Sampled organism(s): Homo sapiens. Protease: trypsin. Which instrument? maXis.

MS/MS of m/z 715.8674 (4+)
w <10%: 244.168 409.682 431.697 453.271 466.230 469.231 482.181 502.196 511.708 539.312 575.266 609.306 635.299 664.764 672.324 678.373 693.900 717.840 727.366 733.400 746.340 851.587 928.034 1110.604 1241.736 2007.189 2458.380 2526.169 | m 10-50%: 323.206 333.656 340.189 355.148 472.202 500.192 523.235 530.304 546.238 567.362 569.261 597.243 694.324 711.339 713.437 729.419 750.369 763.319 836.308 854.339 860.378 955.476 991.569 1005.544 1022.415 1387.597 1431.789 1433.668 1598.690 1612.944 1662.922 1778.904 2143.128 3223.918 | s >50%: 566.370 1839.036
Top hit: THTC[+57.0215]PPC[+57.0215]PAPELLGGP[+15.9949]SVFLFPPKPK
How sure: 35%
Lower-ranked matches: anything else 65%
Measured neutral mass: 2859.440 Da
Fragment ions: {"244.168": "y2", "323.206": "internal-PPK", "340.189": "internal-PEL", "453.271": "internal-PELL", "482.181": "b4-H2O", "500.192": "b4", "511.708": "b9 2+", "523.235": "internal-PPC[+57.0215]PA", "566.370": "y5", "597.243": "b5", "693.900": "y13 2+", "713.437": "y6", "836.308": "b7-H2O", "854.339": "b7", "1022.415": "b9", "1612.944": "y15", "1839.036": "y17"}